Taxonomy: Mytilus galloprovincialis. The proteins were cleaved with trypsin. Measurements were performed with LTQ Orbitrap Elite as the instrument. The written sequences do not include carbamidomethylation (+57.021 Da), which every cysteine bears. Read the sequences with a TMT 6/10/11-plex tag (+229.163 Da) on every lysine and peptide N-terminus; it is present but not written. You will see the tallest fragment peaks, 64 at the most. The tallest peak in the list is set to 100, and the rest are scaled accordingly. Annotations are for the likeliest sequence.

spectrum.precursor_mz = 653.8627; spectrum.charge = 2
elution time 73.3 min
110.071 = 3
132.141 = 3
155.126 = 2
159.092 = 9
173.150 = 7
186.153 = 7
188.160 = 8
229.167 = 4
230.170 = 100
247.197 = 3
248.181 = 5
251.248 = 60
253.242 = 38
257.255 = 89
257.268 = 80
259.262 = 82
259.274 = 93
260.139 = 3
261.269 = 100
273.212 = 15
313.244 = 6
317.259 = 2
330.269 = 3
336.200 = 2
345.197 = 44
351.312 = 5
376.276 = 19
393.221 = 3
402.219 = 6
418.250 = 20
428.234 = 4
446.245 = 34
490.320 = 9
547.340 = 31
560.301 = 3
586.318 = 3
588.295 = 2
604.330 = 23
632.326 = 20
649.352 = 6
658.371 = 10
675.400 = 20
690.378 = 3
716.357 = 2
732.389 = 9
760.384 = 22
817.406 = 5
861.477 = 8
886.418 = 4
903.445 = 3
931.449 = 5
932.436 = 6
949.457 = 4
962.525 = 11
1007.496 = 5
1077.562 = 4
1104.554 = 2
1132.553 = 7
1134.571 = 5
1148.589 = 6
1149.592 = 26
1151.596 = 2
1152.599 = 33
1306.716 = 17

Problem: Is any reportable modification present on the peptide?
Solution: No.

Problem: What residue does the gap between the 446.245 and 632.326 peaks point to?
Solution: That is a gap of 186.081, so it matches tryptophan (W) (residue mass 186.079).

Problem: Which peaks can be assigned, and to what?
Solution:
376.276: y1
490.320: y2
547.340: y3
675.400: y4
861.477: y5
962.525: y6
345.197: b1
446.245: b2
632.326: b3
760.384: b4
817.406: b5
931.449: b6
658.371: y4-NH3
428.234: b2-H2O
418.250: a2
604.330: a3
732.389: a4
1306.716: parent
159.092: imm. W
230.170: cleaved tag

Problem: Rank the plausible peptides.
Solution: DTWQGNK
Posterior probability: 99%

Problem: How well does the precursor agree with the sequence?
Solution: A theoretical m/z of 653.8614 puts the error at +2.0 ppm.

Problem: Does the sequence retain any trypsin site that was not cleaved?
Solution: Zero missed sites.

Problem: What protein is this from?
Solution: Eukaryotic translation initiation factor 3 subunit C (MGAL_10B020145, A0A8B6D4L3), residues 878 to 884.

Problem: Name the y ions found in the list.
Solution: y1, y2, y3, y4, y5 and y6.